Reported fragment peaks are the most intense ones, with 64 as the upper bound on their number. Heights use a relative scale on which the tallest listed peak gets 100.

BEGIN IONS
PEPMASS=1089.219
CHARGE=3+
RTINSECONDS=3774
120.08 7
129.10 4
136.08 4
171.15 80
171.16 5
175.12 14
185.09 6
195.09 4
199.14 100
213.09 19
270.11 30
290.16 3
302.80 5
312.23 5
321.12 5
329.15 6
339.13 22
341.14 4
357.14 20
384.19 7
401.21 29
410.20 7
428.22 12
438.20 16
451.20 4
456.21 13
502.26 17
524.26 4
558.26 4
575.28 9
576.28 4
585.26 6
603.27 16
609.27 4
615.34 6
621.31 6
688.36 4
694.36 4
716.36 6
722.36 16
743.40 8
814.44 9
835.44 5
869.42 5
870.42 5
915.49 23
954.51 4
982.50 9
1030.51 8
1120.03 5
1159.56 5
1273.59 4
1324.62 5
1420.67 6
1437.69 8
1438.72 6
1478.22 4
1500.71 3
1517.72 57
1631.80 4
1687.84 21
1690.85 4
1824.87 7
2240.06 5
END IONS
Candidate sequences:
#1 VVLPDGSVFITGGQAHGLPFNEDTAQLTPER [confident]
Theoretical neutral mass: 3264.6415 Da; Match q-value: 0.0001; Termini: one end was not made by the enzyme; Order taken from the database: P4-I10, T11-A15, G17-L18, P29-E30
Interpreted peaks: 120.08 Imm-F; 171.15 a2; 175.12 y1; 185.09 internal PD-CO; 195.09 internal HG; 199.14 b2; 213.09 internal PD; 270.11 internal PDG; 312.23 b3; 357.14 internal PDGS; 384.19 y3-NH3; 401.21 y3; 502.26 y4; 603.27 internal PDGSVF; 615.34 y5; 743.40 y6; 814.44 y7; 915.49 y8; 1030.51 y9; 1120.03 y21++; 1159.56 y10; 1273.59 y11; 1420.67 y12; 1500.71 y13-NH3; 1517.72 y13; 1687.84 y15; 1824.87 y16

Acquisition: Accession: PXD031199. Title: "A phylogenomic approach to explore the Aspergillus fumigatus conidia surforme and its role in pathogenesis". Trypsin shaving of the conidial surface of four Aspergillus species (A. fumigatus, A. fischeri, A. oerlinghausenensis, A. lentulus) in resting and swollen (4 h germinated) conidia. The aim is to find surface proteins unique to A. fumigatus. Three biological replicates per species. Conditions of this sample: material: conidial surface peptides (trypsin shaving); medium: potato dextrose agar. Protease for the digest: trypsin. Instrument | Q Exactive HF.